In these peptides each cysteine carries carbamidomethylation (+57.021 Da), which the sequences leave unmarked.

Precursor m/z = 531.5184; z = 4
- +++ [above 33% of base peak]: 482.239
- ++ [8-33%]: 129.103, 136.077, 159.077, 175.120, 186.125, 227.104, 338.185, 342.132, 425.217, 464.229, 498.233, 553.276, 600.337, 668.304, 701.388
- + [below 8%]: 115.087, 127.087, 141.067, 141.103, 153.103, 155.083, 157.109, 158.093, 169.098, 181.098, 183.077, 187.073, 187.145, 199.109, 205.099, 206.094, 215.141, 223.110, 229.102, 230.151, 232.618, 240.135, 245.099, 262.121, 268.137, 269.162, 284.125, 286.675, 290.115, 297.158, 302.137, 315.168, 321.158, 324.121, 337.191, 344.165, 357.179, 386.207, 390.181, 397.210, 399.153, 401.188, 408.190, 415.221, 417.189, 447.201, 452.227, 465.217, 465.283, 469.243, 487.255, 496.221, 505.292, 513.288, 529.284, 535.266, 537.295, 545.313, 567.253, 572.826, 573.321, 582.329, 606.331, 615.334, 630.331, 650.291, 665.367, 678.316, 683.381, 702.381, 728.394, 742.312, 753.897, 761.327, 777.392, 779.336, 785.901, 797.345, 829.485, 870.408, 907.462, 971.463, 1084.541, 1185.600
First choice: GKEATLTKPM[Oxidation]VGPEDAGSYR
Probability: 99%
Elemental formula: C90H147N25O32S
Monoisotopic mass: 2122.0365 Da
Mass error: +3.8 ppm
Intensity explained: 75%
Annotated peaks: 482.239 = y(4), 553.276 = y(5), 425.217 = y(3), 175.120 = y(1), 338.185 = y(2), 668.304 = y(6), 186.125 = b(2), 227.104 = internal-PE, 464.229 = y(4)-H2O, 600.337 = b(6), 342.132 = internal-PED, 701.388 = b(7), 136.077 = immonium Y, 159.077 = internal-DA-CO, 386.207 = b(4), 155.083 = internal-GP, 487.255 = b(5), 321.158 = y(2)-NH3, 315.168 = b(3), 245.099 = internal-PM[Oxidation], 158.093 = y(1)-NH3, 683.381 = b(7)-H2O, 469.243 = b(5)-H2O, 785.901 = b(15)(2+), 465.217 = y(4)-NH3, 297.158 = b(3)-H2O, 399.153 = internal-GPED, 268.137 = y(5)-H2O(2+), 284.125 = internal-GPE, 537.295 = b(10)(2+), 582.329 = b(6)-H2O, 199.109 = internal-PE-CO, 615.334 = b(12)(2+), 779.336 = y(7)-H2O, 535.266 = y(5)-H2O, 169.098 = b(2)-NH3, 187.073 = internal-DA, 606.331 = b(12)-H2O(2+), 127.087 = internal-GP-CO, 187.145 = internal-TL-CO, 232.618 = y(4)-H2O(2+), 650.291 = y(6)-H2O, 829.485 = b(8), 324.121 = internal-PED-H2O, 797.345 = y(7), 230.151 = internal-TK, 344.165 = internal-PM[Oxidation]V, 401.188 = internal-PM[Oxidation]VG, 415.221 = internal-EATL, 408.190 = y(3)-NH3, 215.141 = internal-TL, 302.137 = internal-EAT, 777.392 = b(15)-NH3(2+), 157.109 = y(1)-H2O

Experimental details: The sample originates from Homo sapiens. The digest was prepared with trypsin. Precursor fragmentation: HCD.